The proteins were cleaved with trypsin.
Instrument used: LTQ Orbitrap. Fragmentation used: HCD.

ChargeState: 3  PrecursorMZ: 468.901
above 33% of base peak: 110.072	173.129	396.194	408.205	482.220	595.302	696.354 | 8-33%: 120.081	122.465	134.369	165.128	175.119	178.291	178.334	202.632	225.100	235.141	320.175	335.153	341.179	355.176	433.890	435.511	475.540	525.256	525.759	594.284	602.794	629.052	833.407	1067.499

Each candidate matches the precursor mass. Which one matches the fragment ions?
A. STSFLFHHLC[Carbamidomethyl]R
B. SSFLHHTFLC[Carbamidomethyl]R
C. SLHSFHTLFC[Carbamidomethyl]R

Option C: SLHSFHTLFC[Carbamidomethyl]R.

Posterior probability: 0.99
Identified fragments: 175.119 = y1+ | 335.153 = y2+ | 482.220 = y3+ | 595.302 = y4+ | 696.354 = y5+ | 833.407 = y6+ | 1067.499 = y8+ | 602.794 = y9++ | 355.176 = b6++ | 408.205 = y6-H2O++ | 525.256 = y8-H2O++ | 594.284 = y9-NH3++ | 320.175 = b3-H2O+ | 173.129 = a2+ | 225.100 = internal HS | 110.072 = imm H | 120.081 = imm F | 525.759 = y8-H2O++ isotope